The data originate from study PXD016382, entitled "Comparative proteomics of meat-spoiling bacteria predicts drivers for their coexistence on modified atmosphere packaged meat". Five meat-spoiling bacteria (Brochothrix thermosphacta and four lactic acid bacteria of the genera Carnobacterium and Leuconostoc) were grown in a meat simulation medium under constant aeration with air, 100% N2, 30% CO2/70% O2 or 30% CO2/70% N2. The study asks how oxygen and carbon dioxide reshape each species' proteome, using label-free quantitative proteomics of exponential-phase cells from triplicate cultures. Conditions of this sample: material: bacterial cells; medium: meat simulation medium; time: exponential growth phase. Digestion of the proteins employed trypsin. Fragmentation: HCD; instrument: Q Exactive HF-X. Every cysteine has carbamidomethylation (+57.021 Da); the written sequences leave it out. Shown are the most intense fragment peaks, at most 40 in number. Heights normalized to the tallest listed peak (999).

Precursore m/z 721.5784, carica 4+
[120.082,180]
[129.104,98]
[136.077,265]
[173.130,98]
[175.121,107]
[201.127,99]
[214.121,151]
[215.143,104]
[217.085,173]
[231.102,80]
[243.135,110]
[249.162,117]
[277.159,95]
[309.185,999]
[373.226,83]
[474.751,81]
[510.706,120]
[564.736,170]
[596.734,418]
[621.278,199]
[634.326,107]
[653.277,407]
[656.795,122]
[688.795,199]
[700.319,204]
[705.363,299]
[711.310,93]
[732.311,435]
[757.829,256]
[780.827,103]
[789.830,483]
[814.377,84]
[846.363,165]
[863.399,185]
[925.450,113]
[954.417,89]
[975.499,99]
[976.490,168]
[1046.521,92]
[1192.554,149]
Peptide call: VNENKDYLSELDSAIGDGDHGM(+15.99)NM(+15.99)AR [fairly confident, 90%]
Mods: oxidation on M22 and oxidation on M24 | Monoisotopic mass: 2882.2447 Da | Precursor error: +13.8 ppm | Cleavages seen: 12 of 25 | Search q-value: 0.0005
Annotation: imm. Y = 136.08, internal LS-CO = 173.13, y1 = 175.12, internal LS = 201.13, b2 = 214.12, internal EL-CO = 215.14, internal SE = 217.09, internal EL = 243.14, internal YL-CO = 249.16, internal YL = 277.16, y9(2+) = 510.71, y11-CH4SO(2+) = 564.74, y11(2+) = 596.73, y12-CH4SO(2+) = 621.28, y12(2+) = 653.28, y13-CH4SO(2+) = 656.80, y13(2+) = 688.80, y6 = 711.31, y14(2+) = 732.31, y15-CH4SO(2+) = 757.83, y15-H2O(2+) = 780.83, y15(2+) = 789.83, y16(2+) = 846.36, b7 = 863.40, y18(2+) = 954.42, b8 = 976.49, b10 = 1192.55